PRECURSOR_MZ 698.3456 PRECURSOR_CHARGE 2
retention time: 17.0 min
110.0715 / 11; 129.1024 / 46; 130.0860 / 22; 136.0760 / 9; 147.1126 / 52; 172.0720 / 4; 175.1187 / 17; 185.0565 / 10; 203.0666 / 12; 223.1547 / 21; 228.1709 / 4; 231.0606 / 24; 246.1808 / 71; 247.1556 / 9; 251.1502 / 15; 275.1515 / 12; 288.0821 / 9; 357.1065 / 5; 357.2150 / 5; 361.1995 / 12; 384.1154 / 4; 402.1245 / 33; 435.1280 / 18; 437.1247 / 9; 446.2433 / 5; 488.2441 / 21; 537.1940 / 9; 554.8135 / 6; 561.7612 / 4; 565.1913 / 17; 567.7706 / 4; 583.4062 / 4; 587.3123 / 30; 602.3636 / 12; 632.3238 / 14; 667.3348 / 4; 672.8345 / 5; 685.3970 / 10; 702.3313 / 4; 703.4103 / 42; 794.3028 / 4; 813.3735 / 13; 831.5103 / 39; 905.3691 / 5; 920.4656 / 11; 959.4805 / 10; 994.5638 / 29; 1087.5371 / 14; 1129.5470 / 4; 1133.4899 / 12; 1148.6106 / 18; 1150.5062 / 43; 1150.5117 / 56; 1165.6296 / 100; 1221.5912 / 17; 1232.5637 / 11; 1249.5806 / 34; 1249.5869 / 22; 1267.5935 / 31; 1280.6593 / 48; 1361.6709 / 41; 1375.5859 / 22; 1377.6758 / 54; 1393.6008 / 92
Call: DDGNYKTRAEVK
Confidence: 99%
Chemical formula: C58H94N18O22
Calculated monoisotopic mass: 1394.6790 Da
Precursor error: -1.7 ppm
Explained intensity: 57%
Bonds covered: 9 of 11
Source protein: Green fluorescent protein (GFP, P42212)
Organism: Aequorea victoria
Order not fixed by the main ion series: R8-E10
Fragment assignments: y1+ at 147.11, y2+ at 246.18, y5+ at 602.36, y6+ at 703.41, y7+ at 831.51, y8+ at 994.56, y9++ at 554.81, y10+ at 1165.63, y11+ at 1280.66, b2+ at 231.06, b3+ at 288.08, b4+ at 402.12, b5+ at 565.19, b10+ at 1150.51, b11+ at 1249.58, y1-H2O+ at 129.10, y1-NH3+ at 130.09, y2-H2O+ at 228.17, y3-H2O+ at 357.22, y6-H2O+ at 685.40, y10-NH3+ at 1148.61, y11-NH3++ at 632.32, b4-H2O+ at 384.12, b10-NH3+ at 1133.49, b11-NH3+ at 1232.56, a2+ at 203.07, a5+ at 537.19, a11+ at 1221.59, internal-GN at 172.07, immonium Y at 136.08

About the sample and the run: Biological source: Homo sapiens. Proteins were proteolysed with trypsin. For these measurements the instrument was Q Exactive and fragmentation was done by HCD.